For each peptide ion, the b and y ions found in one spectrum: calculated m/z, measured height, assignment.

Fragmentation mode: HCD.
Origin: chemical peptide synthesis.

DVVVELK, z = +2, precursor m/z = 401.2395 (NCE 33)
147.113 / 562 = y1
215.103 / 599 = b2
260.197 / 999 = y2
314.171 / 46 = b3
389.239 / 384 = y3
488.308 / 613 = y4
587.376 / 879 = y5

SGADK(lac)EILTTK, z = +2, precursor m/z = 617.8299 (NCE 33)
145.061 / 141 = b2
147.113 / 999 = y1
216.098 / 61 = b3
248.160 / 694 = y2
266.124 / 28 = b5(2+)
331.125 / 61 = b4
349.208 / 126 = y3
462.292 / 130 = y4
510.285 / 27 = y8(2+)
704.419 / 166 = y6
904.535 / 81 = y7
987.499 / 260 = b9
1019.562 / 119 = y8
1088.547 / 229 = b10

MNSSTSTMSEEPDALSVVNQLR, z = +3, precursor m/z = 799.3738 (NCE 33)
175.119 / 999 = y1
288.203 / 296 = y2
530.305 / 186 = y4
606.341 / 137 = y11(2+)
629.373 / 261 = y5
728.441 / 149 = y6
815.473 / 600 = y7
928.557 / 326 = y8
999.595 / 197 = y9
1211.674 / 857 = y11

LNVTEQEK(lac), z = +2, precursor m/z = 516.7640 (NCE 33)
219.134 / 5 = y1
228.134 / 919 = b2
303.142 / 15 = y4(2+)
327.203 / 63 = b3
348.177 / 208 = y2
353.666 / 18 = y5(2+)
403.201 / 15 = y6(2+)
428.250 / 12 = b4
476.235 / 156 = y3
605.278 / 400 = y4
706.325 / 999 = y5
805.394 / 830 = y6
919.437 / 510 = y7

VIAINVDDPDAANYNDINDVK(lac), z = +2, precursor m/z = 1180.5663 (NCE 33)
213.160 / 803 = b2
284.197 / 999 = b3
511.324 / 105 = b5
775.383 / 134 = y6
889.426 / 239 = y7
1166.532 / 230 = y9
1237.570 / 226 = y10
1308.607 / 209 = y11
1520.686 / 515 = y13
1750.740 / 147 = y15

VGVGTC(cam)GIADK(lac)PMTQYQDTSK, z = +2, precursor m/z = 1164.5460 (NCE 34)
147.113 / 79 = y1
157.097 / 63 = b2
234.145 / 89 = y2
335.193 / 140 = y3
450.219 / 109 = y4
578.278 / 234 = y5
741.341 / 333 = y6
869.400 / 152 = y7
970.448 / 193 = y8
1198.541 / 999 = y10
1398.657 / 156 = y11
1513.684 / 119 = y12
1584.721 / 202 = y13
1754.827 / 84 = y15

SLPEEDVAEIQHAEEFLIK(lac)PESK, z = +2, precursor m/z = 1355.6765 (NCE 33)
147.113 / 33 = y1
234.145 / 307 = y2
363.187 / 52 = y3
427.219 / 63 = b4
460.240 / 999 = y4
660.356 / 357 = y5
773.440 / 66 = y6
969.460 / 37 = b17(2+)
1078.050 / 36 = y18(2+)
1255.619 / 44 = y21(2+)
1362.715 / 43 = y11
1499.774 / 69 = y12

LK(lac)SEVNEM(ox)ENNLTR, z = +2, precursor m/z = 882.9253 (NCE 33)
175.119 / 464 = y1
276.167 / 235 = y2
314.207 / 999 = b2
401.239 / 325 = b3
503.294 / 147 = y4
530.282 / 179 = b4
617.337 / 234 = y5
746.379 / 208 = y6
893.415 / 309 = y7
1022.457 / 244 = y8
1136.500 / 665 = y9
1235.568 / 319 = y10
1364.611 / 226 = y11
1451.643 / 841 = y12

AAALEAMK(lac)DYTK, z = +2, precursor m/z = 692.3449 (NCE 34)
143.081 / 583 = b2
147.113 / 286 = y1
214.119 / 999 = b3
248.160 / 156 = y2
327.203 / 105 = b4
411.224 / 306 = y3
429.207 / 29 = y6(2+)
526.251 / 331 = y4
726.367 / 376 = y5
857.407 / 398 = y6
928.444 / 730 = y7
1057.487 / 689 = y8
1170.571 / 199 = y9
1241.608 / 103 = y10

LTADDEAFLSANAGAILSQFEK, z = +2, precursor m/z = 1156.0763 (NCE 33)
147.113 / 523 = y1
215.139 / 298 = b2
276.155 / 144 = y2
423.224 / 387 = y3
551.282 / 197 = y4
638.314 / 999 = y5
645.273 / 119 = b6
716.310 / 157 = b7
751.398 / 935 = y6
864.483 / 369 = y7
992.541 / 372 = y9
1063.578 / 338 = y10
1177.621 / 360 = y11
1248.658 / 439 = y12
1335.690 / 679 = y13
1448.774 / 660 = y14
1595.843 / 230 = y15

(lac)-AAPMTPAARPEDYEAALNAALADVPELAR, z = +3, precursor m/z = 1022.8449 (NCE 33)
175.119 / 154 = y1
246.156 / 52 = y2
312.155 / 13 = b3
359.240 / 83 = y3
488.283 / 16 = y4
585.336 / 744 = y5
684.404 / 810 = y6
783.371 / 18 = b8
799.431 / 621 = y7
870.468 / 999 = y8
983.552 / 720 = y9
1054.589 / 680 = y10
1125.626 / 289 = y11
1239.669 / 475 = y12
1262.146 / 71 = y24(2+)
1312.669 / 21 = y25(2+)
1352.753 / 116 = y13
1423.790 / 37 = y14